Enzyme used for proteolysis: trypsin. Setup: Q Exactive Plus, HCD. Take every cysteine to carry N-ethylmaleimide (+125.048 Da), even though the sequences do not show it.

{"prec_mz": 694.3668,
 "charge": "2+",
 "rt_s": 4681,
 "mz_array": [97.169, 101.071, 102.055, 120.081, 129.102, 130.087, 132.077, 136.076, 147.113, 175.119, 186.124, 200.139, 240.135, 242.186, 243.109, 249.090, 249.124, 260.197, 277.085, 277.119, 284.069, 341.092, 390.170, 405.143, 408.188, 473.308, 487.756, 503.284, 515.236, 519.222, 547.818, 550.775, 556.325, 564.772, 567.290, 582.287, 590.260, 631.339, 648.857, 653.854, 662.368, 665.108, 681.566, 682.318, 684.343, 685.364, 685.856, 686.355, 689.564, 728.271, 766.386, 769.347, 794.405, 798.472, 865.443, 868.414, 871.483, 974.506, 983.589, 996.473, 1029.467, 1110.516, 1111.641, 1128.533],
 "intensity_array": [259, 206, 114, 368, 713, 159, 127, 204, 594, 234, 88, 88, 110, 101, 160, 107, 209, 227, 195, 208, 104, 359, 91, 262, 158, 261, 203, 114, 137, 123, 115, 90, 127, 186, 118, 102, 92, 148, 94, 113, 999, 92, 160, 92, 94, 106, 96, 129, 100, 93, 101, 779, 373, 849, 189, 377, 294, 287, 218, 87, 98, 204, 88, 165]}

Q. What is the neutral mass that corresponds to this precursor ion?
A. 1386.719 Da; that is (m/z − 1.00728) times 2.

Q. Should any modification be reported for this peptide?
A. Yes. Modification entry: oxidation on M1.

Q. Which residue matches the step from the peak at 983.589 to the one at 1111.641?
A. Taking the difference yields 128.052, in agreement with glutamine (Q), residue mass 128.059.

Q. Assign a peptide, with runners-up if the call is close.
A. M(+15.99)EQGKPLDNVLK
Confidence in the match: 99%
Close rivals: none found

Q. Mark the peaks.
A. y1 (147.11) | y2 (260.20) | y4 (473.31) | y7 (798.47) | y9 (983.59) | y10 (1111.64) | y10++ (556.33) | b2 (277.09) | b3 (405.14) | b5 (590.26) | b9 (1029.47) | b9++ (515.24) | b10 (1128.53) | b10++ (564.77) | y1-H2O (129.10) | y1-NH3 (130.09) | y2-H2O (242.19) | y10-NH3++ (547.82) | b10-H2O (1110.52) | a2 (249.09) | prec-CH4SO++ (662.37) | prec-H2O++ (685.36) | prec-NH3++ (685.86) | Q immonium (101.07) | E immonium (102.06) | prec-NH3++ isotope (686.36)

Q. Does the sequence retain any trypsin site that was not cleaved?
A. There are none.